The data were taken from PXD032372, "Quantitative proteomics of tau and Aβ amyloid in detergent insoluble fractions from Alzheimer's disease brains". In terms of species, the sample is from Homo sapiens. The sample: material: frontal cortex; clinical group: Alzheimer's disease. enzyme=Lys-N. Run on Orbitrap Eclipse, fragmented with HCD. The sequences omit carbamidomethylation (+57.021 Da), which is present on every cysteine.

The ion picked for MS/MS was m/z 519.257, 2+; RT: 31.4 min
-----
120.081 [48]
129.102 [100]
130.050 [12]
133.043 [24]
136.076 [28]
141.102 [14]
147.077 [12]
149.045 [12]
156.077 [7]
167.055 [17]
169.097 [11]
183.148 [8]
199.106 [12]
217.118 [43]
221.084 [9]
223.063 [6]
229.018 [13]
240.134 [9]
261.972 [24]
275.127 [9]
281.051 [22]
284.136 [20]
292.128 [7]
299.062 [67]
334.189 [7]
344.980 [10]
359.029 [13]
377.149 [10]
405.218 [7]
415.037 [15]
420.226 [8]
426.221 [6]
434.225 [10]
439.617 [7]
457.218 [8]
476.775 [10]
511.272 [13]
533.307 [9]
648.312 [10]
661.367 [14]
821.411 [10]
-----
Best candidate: KQYLQCPT (confident, 99%)
Formula: C45H72N12O14S; Calculated mass: 1036.5012 Da; Explained intensity: 24%; Bond coverage: 4 of 7; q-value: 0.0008; From protein: SHC-transforming protein 3 (SHC3, Q92529); Protein positions: 306-313; Protein's organism: Homo sapiens; Order not shown by the fragments: K1-Y3, P7-T8
Explained peaks: 133.043 (imm(C(cam))), 136.076 (imm(Y)), 199.106 (y2-18), 217.118 (y2), 240.134 (b2-17), 377.149 (y3), 420.226 (b3), 533.307 (b4), 661.367 (b5), 821.411 (b6)